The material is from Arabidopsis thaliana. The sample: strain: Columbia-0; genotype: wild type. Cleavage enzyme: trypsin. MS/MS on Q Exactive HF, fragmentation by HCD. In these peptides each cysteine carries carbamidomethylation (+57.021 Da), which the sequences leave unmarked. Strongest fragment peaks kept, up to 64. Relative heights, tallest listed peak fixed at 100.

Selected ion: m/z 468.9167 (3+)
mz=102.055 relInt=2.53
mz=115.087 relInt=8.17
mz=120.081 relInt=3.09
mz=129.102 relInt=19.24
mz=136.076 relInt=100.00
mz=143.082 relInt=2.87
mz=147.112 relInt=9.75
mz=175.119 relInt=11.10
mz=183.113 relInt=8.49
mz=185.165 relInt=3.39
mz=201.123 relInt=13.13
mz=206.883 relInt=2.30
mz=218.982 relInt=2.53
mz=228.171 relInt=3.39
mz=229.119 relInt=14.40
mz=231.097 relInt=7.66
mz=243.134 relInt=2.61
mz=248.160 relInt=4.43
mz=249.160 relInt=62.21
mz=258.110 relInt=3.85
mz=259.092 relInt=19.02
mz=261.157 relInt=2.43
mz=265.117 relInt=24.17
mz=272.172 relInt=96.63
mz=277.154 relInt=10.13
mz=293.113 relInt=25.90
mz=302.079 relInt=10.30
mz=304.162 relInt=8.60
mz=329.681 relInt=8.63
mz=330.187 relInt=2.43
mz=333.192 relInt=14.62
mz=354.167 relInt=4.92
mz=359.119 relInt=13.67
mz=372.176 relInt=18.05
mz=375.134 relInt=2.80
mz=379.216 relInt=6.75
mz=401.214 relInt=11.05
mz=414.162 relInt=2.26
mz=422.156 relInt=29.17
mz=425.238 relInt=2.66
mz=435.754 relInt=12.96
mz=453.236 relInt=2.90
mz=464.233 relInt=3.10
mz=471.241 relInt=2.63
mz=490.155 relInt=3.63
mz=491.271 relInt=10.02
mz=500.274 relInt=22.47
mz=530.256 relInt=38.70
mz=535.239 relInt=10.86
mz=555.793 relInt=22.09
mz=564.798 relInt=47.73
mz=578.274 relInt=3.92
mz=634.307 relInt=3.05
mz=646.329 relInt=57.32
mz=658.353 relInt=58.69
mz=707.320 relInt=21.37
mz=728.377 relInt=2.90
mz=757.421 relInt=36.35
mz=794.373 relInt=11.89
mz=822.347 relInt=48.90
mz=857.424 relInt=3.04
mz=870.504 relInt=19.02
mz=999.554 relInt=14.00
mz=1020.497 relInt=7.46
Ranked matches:
* LYEELVKEEPR: 0.99
Modifications: none
Chemical formula: C63H101N15O21
Precursor error: -1.0 ppm
Matched intensity: 75%
Bonds covered: 10 of 10
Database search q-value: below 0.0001
Neutral mass: 1403.728 Da
Stretches of unproven order: none
Peak assignments: immonium E at 102.055 | immonium Y at 136.076 | y1 at 175.119 | int VK at 228.171 | int EE-CO at 231.097 | int EL at 243.134 | a2 at 249.160 | int EE at 259.092 | int YE-CO at 265.117 | y2 at 272.172 | b2 at 277.154 | int YE at 293.113 | y5^2 at 329.681 | int EEL-H2O at 354.167 | int EEL at 372.176 | y6^2 at 379.216 | y3 at 401.214 | int YEE at 422.156 | y7^2 at 435.754 | y8-H2O^2 at 491.271 | y8^2 at 500.274 | y4 at 530.256 | b4 at 535.239 | y9-H2O^2 at 555.793 | y9^2 at 564.798 | y10^2 at 646.329 | y5 at 658.353 | y6 at 757.421 | y7 at 870.504 | y8 at 999.554
Further peaks fit a co-eluting peptide: IDENMWK (2+), giving y1 at 147.112 | b2 at 229.119 | y2 at 333.192 | y3 at 464.233 | y4 at 578.274 | y5 at 707.320 | y6 at 822.347